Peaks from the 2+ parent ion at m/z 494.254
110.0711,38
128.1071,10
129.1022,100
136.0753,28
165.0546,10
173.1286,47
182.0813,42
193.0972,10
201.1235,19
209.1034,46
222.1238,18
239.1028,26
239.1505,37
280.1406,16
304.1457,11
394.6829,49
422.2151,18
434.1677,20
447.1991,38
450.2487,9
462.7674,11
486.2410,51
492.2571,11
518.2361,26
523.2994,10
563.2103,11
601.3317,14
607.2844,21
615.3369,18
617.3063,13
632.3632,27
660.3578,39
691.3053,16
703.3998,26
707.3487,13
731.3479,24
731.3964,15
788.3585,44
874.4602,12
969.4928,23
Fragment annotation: 110.07: imm. H, 136.08: imm. Y, 182.08: y1, 239.10: y2, 239.15: b2-H2O, 280.14: internal AHA, 422.22: internal NVAH, 447.20: y4, 518.24: y5, 523.30: b5-H2O, 617.31: y6, 660.36: b6-H2O, 731.35: y7, 731.40: b7-H2O
Best candidate: QKNVAHAGY (secure, 99%)
Theoretical neutral mass: 986.4934 Da
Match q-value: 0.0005
Protein's organism: Caenorhabditis elegans
Measured neutral mass: 986.493 Da
Residues the ladder does not order: Q1-K2, H6-A7

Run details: Organism of origin: Caenorhabditis elegans. The sample: strain: syp-4::ha(ie29); gfp::cosa-1(meIs8); genotype: HA-tagged SYP-4, GFP-tagged COSA-1; material: meiotic nuclei from germline; time: young adult (48 hours after L1); medium: peptone-enriched nematode growth medium with E. coli OP50; treatment: bait: anti-HA antibody (SYP-4::HA); extract: anti-HA immunoprecipitation, in-gel digestion. Proteins were digested with chymotrypsin.